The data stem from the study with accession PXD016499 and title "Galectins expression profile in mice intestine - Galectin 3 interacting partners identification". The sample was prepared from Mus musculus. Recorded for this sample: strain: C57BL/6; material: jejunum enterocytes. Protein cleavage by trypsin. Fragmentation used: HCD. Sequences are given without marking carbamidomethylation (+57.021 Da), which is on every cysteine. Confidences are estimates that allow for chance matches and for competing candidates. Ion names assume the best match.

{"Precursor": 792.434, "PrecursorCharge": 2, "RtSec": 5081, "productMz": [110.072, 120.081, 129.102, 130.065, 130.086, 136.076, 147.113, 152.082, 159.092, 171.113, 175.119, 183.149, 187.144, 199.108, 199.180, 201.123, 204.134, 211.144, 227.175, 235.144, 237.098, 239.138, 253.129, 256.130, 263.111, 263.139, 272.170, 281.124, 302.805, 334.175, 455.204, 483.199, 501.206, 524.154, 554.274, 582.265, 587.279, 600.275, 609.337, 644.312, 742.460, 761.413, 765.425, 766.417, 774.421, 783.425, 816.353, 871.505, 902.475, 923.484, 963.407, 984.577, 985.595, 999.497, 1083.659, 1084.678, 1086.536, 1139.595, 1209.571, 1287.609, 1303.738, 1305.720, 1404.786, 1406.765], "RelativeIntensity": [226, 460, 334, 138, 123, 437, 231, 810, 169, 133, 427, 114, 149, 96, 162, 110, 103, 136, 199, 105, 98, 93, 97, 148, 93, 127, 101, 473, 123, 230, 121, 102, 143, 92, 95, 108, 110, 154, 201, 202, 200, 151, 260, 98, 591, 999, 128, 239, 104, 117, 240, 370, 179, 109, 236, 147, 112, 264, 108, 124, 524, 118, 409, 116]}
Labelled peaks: immonium H (110.07), immonium Y (136.08), a1 (152.08), y1 (175.12), int YV-28 (235.14), a2 (253.13), b2-18 (263.11), int YV (263.14), b2 (281.12), b4-18 (483.20), b4 (501.21), b5-18 (582.27), b5 (600.28), y6 (742.46), precursor-18(2+) (783.43), y7 (871.51), y8 (984.58), y9 (1083.66), y11 (1303.74), y12 (1404.79)
Sequence: (ac)-HTGYVIELQNIVR, probability 75%; or other, probability 25%